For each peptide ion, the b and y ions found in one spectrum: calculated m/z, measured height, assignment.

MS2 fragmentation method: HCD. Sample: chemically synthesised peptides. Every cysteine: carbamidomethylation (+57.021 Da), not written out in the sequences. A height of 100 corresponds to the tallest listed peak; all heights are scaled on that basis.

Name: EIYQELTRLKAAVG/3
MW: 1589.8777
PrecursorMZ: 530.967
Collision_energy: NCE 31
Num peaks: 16
175.108 9 y2
243.134 9 b2
246.145 2 y3
317.182 2 y4
357.735 1 y7++
408.259 8 y8++
464.801 17 y9++
529.322 72 y10++
558.361 2 y6
593.351 64 y11++
637.859 7 b10++
674.883 100 y12++
731.425 3 y13++
815.510 3 y8
928.594 3 y9
1057.636 5 y10

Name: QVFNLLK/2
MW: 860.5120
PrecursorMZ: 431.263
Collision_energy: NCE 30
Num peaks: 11
147.113 67 y1
228.134 14 b2
260.197 45 y2
317.700 13 y5++
367.234 1 y6++
373.281 27 y3
375.203 37 b3
487.324 49 y4
634.392 100 y5
715.414 1 b6
733.461 8 y6

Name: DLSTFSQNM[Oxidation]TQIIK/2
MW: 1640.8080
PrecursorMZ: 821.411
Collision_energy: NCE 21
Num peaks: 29
147.113 44 y1
229.118 18 b2
260.197 39 y2
316.150 10 b3
373.281 23 y3
417.198 7 b4
501.340 9 y4
539.782 8 y9++
564.266 17 b5
602.387 9 y5
613.316 15 y10++
651.298 8 b6
663.840 29 y11++
707.356 54 y12++
749.423 10 y6
763.898 3 y13++
779.357 6 b7
863.466 38 y7
893.400 4 b8
991.524 26 y8
1040.435 6 b9
1078.556 100 y9
1141.483 2 b10
1225.625 39 y10
1269.542 8 b11
1326.672 14 y11
1382.626 17 b12
1413.704 9 y12
1495.710 12 b13

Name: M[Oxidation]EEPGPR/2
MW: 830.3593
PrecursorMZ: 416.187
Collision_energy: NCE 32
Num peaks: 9
175.119 18 y1
213.627 10 y4++
272.172 3 y2
277.085 12 b2
329.193 7 y3
406.128 10 b3
426.246 100 y4
555.289 19 y5
684.331 6 y6

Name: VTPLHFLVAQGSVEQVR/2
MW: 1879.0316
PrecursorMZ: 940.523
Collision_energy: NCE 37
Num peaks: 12
175.119 46 y1
201.123 20 b2
402.246 18 y3
531.289 7 y4
548.319 9 b5
774.410 30 y7
902.469 18 y8
973.506 80 y9
1072.575 82 y10
1185.659 86 y11
1332.727 100 y12
1469.786 29 y13